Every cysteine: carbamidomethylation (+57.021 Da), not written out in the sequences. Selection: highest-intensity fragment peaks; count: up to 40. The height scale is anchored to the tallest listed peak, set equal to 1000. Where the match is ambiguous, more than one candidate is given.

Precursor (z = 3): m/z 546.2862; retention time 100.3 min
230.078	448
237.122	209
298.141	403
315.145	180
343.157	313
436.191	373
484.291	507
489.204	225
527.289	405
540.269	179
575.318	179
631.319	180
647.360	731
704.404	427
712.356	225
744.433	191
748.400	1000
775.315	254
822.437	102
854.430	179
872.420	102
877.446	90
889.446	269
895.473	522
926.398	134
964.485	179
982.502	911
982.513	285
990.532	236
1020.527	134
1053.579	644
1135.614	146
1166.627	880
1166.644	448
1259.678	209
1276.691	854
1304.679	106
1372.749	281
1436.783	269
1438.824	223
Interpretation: DNLQLASFTYSHIK
Reliability: confident, 99%
Error: +6.8 ppm | Matched intensity: 41% | Bonds covered: 7 of 13 | Precursor neutral mass: 1635.837 Da | Residues the ladder does not order: D1-N2, L3-Q4, L5-A6, S11-K14
Interpreted peaks: b2 (230.078); y4 (484.291); y5 (647.360); y6 (748.400); b8-NH3 (872.420); b8 (889.446); y7 (895.473); y8-H2O (964.485); y8 (982.502); y10 (1166.627)

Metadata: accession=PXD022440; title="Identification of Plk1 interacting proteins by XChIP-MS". The sample was taken from Xenopus laevis. Conditions of this sample: material: chromatin immunoprecipitate from sperm nuclei replicated in egg extract; extract: formaldehyde cross-linked chromatin immunoprecipitation, in-gel tryptic digest. Digestion of the proteins employed trypsin. What were the spectra measured on? TripleTOF 4600.